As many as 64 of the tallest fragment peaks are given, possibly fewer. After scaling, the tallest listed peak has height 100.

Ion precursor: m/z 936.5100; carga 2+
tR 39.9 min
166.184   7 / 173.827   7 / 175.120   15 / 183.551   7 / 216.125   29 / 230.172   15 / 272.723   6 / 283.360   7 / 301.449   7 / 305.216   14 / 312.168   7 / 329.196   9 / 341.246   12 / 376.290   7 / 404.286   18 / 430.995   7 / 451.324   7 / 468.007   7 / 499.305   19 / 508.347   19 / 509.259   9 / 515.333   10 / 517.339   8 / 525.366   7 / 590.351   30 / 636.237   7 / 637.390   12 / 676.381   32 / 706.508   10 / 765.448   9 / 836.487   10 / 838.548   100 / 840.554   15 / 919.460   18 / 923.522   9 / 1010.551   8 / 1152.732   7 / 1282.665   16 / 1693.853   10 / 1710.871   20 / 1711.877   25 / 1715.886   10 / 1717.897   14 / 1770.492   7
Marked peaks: 451.324 [y1]; 508.347 [y2]; 637.390 [y3]; 765.448 [y4]; 836.487 [y5]; 923.522 [y6]; 1010.551 [y7]; 1282.665 [y10]; 404.286 [b1]; 590.351 [b3]; 376.290 [a1]; 305.216 [tag ion]
ID: [TMTpro]-VADASNSSAQEGK[TMTpro] - 0.99
Modifications: a TMTpro tag on the N-terminus and a TMTpro tag on K13
Formula: C65[13C]14H132N18[15N]4O29
Monoisotopic mass: 1870.9882 Da
Precursor mass error: +9.2 ppm
Intensity explained: 25%
Source protein: BRCA2-interacting transcriptional repressor EMSY (Emsy, Q8BMB0)
Residues: 662-674
Species: Mus musculus

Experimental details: Organism(s): Mus musculus. Sample details: run type: fraction series; material: cerebellum; fraction: 54. Digestion protease: trypsin. The spectra come from Orbitrap Exploris 480, and fragmentation was by HCD.